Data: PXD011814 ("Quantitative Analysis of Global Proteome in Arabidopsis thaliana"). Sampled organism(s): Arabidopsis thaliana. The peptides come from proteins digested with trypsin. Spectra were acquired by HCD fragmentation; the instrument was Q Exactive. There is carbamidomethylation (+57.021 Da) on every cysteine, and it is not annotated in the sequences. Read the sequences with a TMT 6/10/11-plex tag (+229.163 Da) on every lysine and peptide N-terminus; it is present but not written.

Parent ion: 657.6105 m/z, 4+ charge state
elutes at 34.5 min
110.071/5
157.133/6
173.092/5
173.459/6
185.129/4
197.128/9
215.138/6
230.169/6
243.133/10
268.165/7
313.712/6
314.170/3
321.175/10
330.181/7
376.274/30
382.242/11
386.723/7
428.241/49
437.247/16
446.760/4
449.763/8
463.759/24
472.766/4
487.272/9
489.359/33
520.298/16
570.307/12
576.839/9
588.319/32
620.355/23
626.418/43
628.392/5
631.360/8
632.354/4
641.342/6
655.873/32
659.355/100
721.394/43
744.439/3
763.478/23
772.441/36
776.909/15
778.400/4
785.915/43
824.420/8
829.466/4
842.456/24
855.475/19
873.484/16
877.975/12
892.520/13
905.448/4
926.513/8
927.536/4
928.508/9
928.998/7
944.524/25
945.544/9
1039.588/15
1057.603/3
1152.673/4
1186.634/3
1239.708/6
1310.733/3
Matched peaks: 376.274 y1 | 489.359 y2 | 626.418 y3 | 313.712 y3++ | 763.478 y4 | 382.242 y4++ | 892.520 y5 | 446.760 y5++ | 1039.588 y6 | 520.298 y6++ | 1152.673 y7 | 576.839 y7++ | 1239.708 y8 | 620.355 y8++ | 1310.733 y9 | 655.873 y9++ | 721.394 y10++ | 785.915 y11++ | 842.456 y12++ | 877.975 y13++ | 928.508 y14++ | 487.272 b3 | 588.319 b4 | 659.355 b5 | 772.441 b6 | 873.484 b7 | 944.524 b8 | 1057.603 b9 | 776.909 y11-H2O++ | 570.307 b4-H2O | 641.342 b5-H2O | 855.475 b7-H2O | 926.513 b8-H2O | 631.360 a5 | 744.439 a6 | 157.133 int. AL-CO | 173.092 int. TA | 185.129 int. AL | 197.128 int. LT-H2O | 215.138 int. LT | 243.133 int. LE | 314.170 int. ALE | 110.071 imm. H | 230.169 intact tag
Possible identities: {"GAETALTALEMASLFEHHLK": "99%"}
Modified residues: only the fixed ones
Chemical formula: C112[13C]8H193N27[15N]2O34S
Precursor error: -2.5 ppm
Matched intensity: 80%
Bond coverage: 17 of 19
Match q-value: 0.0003
Observed mass: 2626.413 Da
Residues whose order the peaks leave open: G1-E3